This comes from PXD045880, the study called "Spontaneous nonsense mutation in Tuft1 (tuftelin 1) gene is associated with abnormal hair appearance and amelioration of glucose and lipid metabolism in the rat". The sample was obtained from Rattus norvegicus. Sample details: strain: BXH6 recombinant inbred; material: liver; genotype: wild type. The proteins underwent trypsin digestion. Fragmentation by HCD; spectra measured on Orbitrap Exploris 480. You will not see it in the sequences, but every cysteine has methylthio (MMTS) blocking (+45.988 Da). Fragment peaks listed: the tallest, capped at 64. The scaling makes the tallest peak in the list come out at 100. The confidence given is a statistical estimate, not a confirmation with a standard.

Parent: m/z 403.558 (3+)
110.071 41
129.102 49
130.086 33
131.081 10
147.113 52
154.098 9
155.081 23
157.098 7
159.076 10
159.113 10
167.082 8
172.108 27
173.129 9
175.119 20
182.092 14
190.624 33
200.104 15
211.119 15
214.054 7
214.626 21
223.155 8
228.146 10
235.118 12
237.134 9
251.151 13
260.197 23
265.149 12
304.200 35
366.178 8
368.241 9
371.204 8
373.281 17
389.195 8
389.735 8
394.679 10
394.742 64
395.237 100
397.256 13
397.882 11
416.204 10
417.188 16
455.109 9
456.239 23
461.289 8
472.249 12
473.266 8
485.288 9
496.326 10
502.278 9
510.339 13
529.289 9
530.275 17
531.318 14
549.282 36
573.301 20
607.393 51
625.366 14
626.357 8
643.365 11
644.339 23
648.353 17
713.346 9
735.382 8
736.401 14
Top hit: ARPMQEVHIK
Certainty: high, 99%
Other contenders: -
Mods: none; Share of listed intensity explained: 29%; Neutral mass: 1207.652 Da; Order not fixed by the main ion series: A1-R2, P3-M4
Labelled peaks: immonium H 110.071, y1-H2O 129.102, y1-NH3 130.086, y1 147.113, b3-H2O^2+ 154.098, b2-NH3 211.119, b2 228.146, y2 260.197, internal EVH 366.178, y3 397.256, precursor-NH3^3+ 397.882, b4 456.239, y4 496.326, y5 625.366, b6 713.346, y6-NH3 736.401
Further peaks fit a co-eluting peptide: TM[Oxidation]GCLATTHSK, 3+, precursor 404.51. Ions: y3 371.204, b4 455.109, y4 472.249, y5 573.301, y6 644.339